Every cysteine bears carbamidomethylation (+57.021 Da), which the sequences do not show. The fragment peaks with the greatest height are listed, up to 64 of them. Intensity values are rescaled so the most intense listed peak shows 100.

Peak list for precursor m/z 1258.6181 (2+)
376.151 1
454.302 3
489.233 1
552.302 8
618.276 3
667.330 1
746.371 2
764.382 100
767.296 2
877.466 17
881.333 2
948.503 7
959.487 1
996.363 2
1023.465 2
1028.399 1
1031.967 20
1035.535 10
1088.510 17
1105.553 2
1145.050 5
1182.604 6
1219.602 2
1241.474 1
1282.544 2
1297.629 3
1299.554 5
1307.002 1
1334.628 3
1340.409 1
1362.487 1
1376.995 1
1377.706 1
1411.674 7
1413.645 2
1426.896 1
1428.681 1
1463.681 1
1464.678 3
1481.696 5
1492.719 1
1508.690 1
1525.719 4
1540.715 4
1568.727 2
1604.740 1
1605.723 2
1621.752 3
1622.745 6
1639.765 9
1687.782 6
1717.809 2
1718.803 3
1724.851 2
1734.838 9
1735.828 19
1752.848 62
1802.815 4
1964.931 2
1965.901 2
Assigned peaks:
- 552.302: y(4)+
- 667.330: y(5)+ +D
- 764.382: y(6)+ +P
- 877.466: y(7)+ +I
- 948.503: y(8)+ +A
- 1035.535: y(9)+ +S
- 1182.604: y(10)+ +F
- 1297.629: y(11)+ +D
- 1411.674: y(12)+ +N
- 1540.715: y(13)+ +E
- 1687.782: y(14)+ +F
- 1802.815: y(15)+ +D
- 1031.967: y(17)++ +PY
- 1088.510: y(18)++ +L
- 1145.050: y(19)++ +L
- 454.302: b(4)+
- 1105.553: b(9)+
- 1219.602: b(10)+ +N
- 1334.628: b(11)+ +D
- 1481.696: b(12)+ +F
- 1568.727: b(13)+ +S
- 1639.765: b(14)+ +A
- 1752.848: b(15)+ +I
- 1964.931: b(17)+ +PD
- 746.371: y(6)-H2O+
- 959.487: b(8)-NH3+
- 1463.681: b(12)-H2O+
- 1464.678: b(12)-NH3+
- 1621.752: b(14)-H2O+
- 1622.745: b(14)-NH3+
- 1734.838: b(15)-H2O+
- 1735.828: b(15)-NH3+
- 1724.851: a(15)+
- 376.151: PYD internal
- 489.233: LPYD internal
- 618.276: PDYLE internal
Candidate sequences:
- NILLPYDFENDFSAIPDYLEK - 99%
PTMs: none | Molecular formula: C118H170N24O37 | Calculated monoisotopic mass: 2515.2159 Da | Backbone bonds with an ion: 15 of 20

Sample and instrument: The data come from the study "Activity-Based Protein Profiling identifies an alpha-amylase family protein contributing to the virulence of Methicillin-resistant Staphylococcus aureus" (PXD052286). The origin of the sample is Staphylococcus aureus. Sample details: strain: USA300 JE2; material: cells; medium: tryptic soy agar with 100 mM MgCl2; time: 24 h growth; extract: streptavidin enrichment of probe-labelled proteins. Peptides were produced with trypsin as the protease. The instrument in this experiment was LTQ Orbitrap; ions were fragmented by CID.